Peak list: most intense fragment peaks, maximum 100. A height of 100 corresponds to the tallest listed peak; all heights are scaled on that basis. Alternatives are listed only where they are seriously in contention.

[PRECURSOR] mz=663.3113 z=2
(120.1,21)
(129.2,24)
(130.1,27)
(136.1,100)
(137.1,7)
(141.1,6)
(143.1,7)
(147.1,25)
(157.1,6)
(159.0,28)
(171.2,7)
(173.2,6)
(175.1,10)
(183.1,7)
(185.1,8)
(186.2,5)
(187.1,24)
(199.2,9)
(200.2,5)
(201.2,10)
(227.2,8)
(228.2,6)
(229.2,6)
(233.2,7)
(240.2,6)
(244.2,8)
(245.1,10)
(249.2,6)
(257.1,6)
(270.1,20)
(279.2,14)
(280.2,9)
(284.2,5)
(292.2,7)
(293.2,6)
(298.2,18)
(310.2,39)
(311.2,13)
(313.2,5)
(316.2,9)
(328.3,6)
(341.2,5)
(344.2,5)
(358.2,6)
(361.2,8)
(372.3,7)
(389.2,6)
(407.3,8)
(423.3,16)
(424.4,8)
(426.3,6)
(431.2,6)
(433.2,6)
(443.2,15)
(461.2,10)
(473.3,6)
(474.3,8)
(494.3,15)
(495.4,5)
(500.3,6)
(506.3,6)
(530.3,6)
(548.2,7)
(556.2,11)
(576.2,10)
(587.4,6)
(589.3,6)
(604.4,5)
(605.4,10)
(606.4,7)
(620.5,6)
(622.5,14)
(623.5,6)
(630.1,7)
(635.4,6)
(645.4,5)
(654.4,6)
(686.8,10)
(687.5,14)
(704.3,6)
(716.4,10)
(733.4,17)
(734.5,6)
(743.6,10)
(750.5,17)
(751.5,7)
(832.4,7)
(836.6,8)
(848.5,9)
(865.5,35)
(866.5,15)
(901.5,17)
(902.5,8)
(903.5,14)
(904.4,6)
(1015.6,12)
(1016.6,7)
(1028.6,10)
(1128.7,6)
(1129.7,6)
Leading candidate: [Gln->pyro-Glu]-QWYDQQAIYK (confidence 99%)
Theoretical neutral mass: 1324.6088 Da
Error: -0.6 ppm
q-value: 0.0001
Protein: SCP domain-containing protein (A0A913XF26)
Observed mass: 1324.608 Da
Residues whose order the peaks leave open: Q1-W2
Peak assignments: 147.1 is y1 | 310.2 is y2 | 423.3 is y3 | 494.3 is y4 | 622.5 is y5 | 750.5 is y6 | 865.5 is y7 | 1028.6 is y8 | 298.2 is b2 | 461.2 is b3 | 576.2 is b4 | 704.3 is b5 | 832.4 is b6 | 903.5 is b7 | 129.2 is y1-H2O | 130.1 is y1-NH3 | 292.2 is y2-H2O | 604.4 is y5-H2O | 605.4 is y5-NH3 | 733.4 is y6-NH3 | 848.5 is y7-NH3 | 443.2 is b3-H2O | 270.1 is a2 | 548.2 is a4 | 136.1 is immonium Y | 159.0 is immonium W | 495.4 is y4 iso1 | 623.5 is y5 iso1 | 734.5 is y6-NH3 iso1 | 751.5 is y6 iso1 | 866.5 is y7 iso1 | 904.4 is b7 iso1

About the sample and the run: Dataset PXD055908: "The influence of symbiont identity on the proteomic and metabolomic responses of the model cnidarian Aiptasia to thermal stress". Sample source (organism): Exaiptasia diaphana. Host fraction separated from symbionts by centrifugation, freeze-dried; proteins from metabolite-extraction pellet by filter-aided prep (SDC, reduction, alkylation, trypsin), C18 desalting; nanoLC C18 gradient, Orbitrap Fusion Lumos DDA top-20 HCD, ion-trap MS2. Recorded for this sample: material: host tissue fraction (symbionts removed). The enzyme used for digestion was trypsin. Acquired on Orbitrap Fusion Lumos with HCD. Fragment masses are of low resolution, good to about 0.5 m/z.